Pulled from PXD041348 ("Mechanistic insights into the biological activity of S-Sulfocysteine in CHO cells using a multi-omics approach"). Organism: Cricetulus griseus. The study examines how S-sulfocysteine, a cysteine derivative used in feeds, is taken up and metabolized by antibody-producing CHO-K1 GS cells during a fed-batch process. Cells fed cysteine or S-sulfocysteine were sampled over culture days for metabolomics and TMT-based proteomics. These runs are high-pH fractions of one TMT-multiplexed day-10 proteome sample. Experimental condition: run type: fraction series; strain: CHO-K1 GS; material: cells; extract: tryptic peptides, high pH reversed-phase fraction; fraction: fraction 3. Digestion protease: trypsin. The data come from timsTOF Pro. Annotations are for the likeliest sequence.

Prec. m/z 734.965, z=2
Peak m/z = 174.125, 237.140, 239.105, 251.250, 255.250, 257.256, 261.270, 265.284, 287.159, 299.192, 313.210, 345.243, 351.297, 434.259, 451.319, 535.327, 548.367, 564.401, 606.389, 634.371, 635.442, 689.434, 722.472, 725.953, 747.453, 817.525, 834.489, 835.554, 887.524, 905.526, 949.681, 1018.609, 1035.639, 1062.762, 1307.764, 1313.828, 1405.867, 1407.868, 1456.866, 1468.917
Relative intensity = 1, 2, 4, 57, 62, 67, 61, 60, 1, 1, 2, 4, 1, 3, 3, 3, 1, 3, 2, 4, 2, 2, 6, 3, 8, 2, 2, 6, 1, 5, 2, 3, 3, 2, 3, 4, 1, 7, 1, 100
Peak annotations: 451.32 = y1 +K[TMTpro], 564.40 = y2 +L, 635.44 = y3 +A, 722.47 = y4 +S, 835.55 = y5 +L, 434.26 = b1 +[TMTpro]-E, 634.37 = b3 +TV, 747.45 = b4 +L, 834.49 = b5 +S, 905.53 = b6 +A, 1018.61 = b7 +L, 887.52 = b6-H2O, 725.95 = precursor-H2O++, 1468.92 = precursor
Call: [TMTpro]-ETVLSALK[TMTpro], 0.90
Mods: a TMTpro tag on the N-terminus and a TMTpro tag on K8 | Monoisotopic mass: 1467.9158 Da | Bond coverage: 6 of 7 | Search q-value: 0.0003